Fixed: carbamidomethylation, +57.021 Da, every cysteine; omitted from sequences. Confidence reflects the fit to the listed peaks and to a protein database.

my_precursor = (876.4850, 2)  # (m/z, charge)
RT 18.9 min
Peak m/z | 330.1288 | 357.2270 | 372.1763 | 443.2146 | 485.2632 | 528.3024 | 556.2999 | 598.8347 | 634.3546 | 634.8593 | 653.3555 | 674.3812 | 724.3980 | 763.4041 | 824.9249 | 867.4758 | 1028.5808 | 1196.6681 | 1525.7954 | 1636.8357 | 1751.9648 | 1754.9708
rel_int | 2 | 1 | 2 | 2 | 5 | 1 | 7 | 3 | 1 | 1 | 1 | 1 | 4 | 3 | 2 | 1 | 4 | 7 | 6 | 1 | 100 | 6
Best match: IIEEAPAPGLSEELRK [strong, 90%]
PTMs: none
Molecular formula: C77H130N20O26
Monoisotopic mass: 1750.9465 Da
Precursor error: +5.1 ppm
Bonds covered: 6 of 15
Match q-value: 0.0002
Precursor neutral mass: 1750.955 Da
Order not shown by the fragments: P8-S11, E12-K16
Peak annotations:
m/z 330.1288: internal EEA
m/z 372.1763: internal IEE
m/z 443.2146: internal IEEA
m/z 485.2632: b4
m/z 528.3024: a5
m/z 556.2999: b5
m/z 598.8347: y11(2+)
m/z 634.3546: y12(2+)
m/z 634.8593: y12(2+) M+1
m/z 653.3555: b6
m/z 674.3812: y5
m/z 724.3980: b7
m/z 763.4041: y14(2+)
m/z 867.4758: p-18(2+)
m/z 1028.5808: y9
m/z 1196.6681: y11
m/z 1525.7954: y14
m/z 1751.9648: p

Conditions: Protein cleavage by trypsin. The instrument was timsTOF Pro.